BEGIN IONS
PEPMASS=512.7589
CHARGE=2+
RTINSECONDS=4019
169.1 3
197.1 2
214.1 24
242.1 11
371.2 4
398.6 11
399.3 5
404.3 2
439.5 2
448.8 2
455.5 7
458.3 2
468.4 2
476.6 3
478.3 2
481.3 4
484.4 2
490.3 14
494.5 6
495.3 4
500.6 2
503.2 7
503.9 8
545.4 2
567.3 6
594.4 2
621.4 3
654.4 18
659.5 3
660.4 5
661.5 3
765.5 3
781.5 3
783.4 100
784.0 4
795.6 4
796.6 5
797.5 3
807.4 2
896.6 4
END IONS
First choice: [Carbamidomethyl]-AIESYWAK
How sure: 80%
Not ruled out: none of these, probability 20%
Measured neutral mass: 1023.503 Da
Explained peaks: a2 at 214.1; b2 at 242.1; b3 at 371.2; y3 at 404.3; y7 2+ at 448.8; b4 at 458.3; precursor-H2O 2+ at 503.9; y4 at 567.3; b5 at 621.4; y5 at 654.4; y6-H2O at 765.5; y6 at 783.4; b6 at 807.4; y7 at 896.6

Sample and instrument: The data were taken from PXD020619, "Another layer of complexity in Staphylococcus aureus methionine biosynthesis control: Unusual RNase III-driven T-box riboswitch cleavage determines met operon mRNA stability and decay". Source species: Staphylococcus aureus subsp. aureus str. Newman. The protease used was trypsin. Precursors were fragmented using CID. Fragments were measured at unit resolution, so match them within 0.5 m/z.